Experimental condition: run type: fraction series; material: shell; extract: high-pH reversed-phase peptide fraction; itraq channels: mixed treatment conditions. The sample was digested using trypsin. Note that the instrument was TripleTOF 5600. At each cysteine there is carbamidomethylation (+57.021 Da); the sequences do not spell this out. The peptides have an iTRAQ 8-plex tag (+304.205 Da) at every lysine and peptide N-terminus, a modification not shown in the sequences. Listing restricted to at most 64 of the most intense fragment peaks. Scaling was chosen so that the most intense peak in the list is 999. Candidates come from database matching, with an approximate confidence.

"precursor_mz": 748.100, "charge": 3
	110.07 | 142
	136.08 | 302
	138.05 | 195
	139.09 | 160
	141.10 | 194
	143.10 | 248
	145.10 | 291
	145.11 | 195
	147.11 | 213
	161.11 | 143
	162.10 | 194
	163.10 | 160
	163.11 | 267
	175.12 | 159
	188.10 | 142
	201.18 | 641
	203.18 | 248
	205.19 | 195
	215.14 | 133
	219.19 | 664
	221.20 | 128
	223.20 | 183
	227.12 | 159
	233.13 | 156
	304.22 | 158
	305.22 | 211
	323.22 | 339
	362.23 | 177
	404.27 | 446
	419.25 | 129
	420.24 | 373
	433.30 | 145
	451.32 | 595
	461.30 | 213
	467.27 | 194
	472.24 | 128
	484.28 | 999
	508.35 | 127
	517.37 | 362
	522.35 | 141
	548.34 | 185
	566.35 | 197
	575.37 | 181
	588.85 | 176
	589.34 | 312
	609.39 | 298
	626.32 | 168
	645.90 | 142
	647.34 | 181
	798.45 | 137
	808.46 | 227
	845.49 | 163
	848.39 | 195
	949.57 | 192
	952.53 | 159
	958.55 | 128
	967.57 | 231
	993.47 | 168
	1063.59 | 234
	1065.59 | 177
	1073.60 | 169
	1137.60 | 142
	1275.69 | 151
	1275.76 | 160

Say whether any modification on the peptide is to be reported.
No, none to report.

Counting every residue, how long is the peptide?
Residue count: 12.

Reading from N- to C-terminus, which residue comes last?
That is lysine (K).

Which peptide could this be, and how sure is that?
DKDPIISGIEDK
Estimated probability: 99%

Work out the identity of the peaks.
484.28 (b(3)^2+), 451.32 (y(1)), 420.24 (b(1)), 967.57 (b(3)), 808.46 (y(4)), 566.35 (y(2)), 949.57 (b(3)-H2O), 548.34 (y(2)-H2O), 1065.59 (y(7)), 1275.76 (y(9)), 952.53 (y(6)), 433.30 (y(1)-H2O), 645.90 (b(6)^2+)

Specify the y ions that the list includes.
y1, y2, y4, y6, y7 and y9.

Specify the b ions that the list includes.
b1, b3 and b6.

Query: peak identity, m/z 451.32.
Ion: y(1). m/z: 451.32. Corresponds to the last residue (K), charge 1+.